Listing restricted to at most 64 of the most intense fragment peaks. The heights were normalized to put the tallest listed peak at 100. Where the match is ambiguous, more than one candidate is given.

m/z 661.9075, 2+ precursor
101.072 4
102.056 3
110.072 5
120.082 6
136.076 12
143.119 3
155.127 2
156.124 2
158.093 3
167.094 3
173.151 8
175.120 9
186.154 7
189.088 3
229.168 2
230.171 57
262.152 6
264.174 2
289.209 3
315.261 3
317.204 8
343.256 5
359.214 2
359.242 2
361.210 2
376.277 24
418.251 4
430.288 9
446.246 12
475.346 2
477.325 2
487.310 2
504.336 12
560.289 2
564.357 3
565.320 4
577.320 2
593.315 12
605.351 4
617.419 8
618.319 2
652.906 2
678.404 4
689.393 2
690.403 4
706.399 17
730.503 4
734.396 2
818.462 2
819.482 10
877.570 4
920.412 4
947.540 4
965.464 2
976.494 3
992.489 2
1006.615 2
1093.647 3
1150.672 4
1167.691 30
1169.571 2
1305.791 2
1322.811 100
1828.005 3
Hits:
* (tmt)-SEFLIQK(tmt): confident
Molecular formula: C56[13C]8H105N11[15N]2O16 | Calculated monoisotopic mass: 1321.8011 Da | Species: Cupriavidus necator | Measured neutral mass: 1321.800 Da
Peak identities:
376.277,y1
504.336,y2
617.419,y3
730.503,y4
877.570,y5
1006.615,y6
317.204,b1
446.246,b2
593.315,b3
706.399,b4
819.482,b5
947.540,b6
487.310,y2-NH3
289.209,a1
418.251,a2
565.320,a3
678.404,a4
652.906,prec-H2O++
1322.811,prec
101.072,immonium Q
102.056,immonium E
120.082,immonium F
230.171,whole tag

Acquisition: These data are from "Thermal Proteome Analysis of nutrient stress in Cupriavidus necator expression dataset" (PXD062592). Derived from Cupriavidus necator H16. Experimental condition: strain: H16; material: cells. The proteins were cleaved with trypsin. Run on Q Exactive. Where isotope peaks gave a fragment's charge, it was converted to its singly charged m/z.